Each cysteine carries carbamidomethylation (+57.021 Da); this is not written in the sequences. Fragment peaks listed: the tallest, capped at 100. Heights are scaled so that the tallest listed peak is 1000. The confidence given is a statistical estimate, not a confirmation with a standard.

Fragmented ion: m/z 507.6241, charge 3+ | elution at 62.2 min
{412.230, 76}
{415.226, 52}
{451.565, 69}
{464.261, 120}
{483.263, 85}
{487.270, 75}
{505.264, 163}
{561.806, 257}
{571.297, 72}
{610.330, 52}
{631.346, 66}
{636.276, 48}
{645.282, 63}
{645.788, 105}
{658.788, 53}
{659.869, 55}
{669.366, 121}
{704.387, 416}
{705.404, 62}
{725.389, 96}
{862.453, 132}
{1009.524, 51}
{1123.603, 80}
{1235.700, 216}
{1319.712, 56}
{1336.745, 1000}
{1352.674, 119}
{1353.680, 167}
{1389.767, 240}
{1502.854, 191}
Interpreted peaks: 412.230 is y3; 483.263 is y4; 505.264 is y8++; 561.806 is y9++; 659.869 is y11-H2O++; 704.387 is y12++; 725.389 is y6; 862.453 is y7; 1009.524 is y8; 1235.700 is y10; 1319.712 is y11-NH3; 1336.745 is y11; 1389.767 is y12-H2O
Putative IDs: {"LATLIFHELAHQK": "99%"}
Modified residues: none
Molecular formula: C71H113N19O18
Matched intensity: 65%
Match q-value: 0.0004
Measured neutral mass: 1519.850 Da
Stretches of unproven order: E8-L9, H11-K13

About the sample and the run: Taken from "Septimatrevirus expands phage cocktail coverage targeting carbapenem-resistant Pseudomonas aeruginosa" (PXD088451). The peptides result from digestion with trypsin. The experiment used timsTOF HT as its mass spectrometer.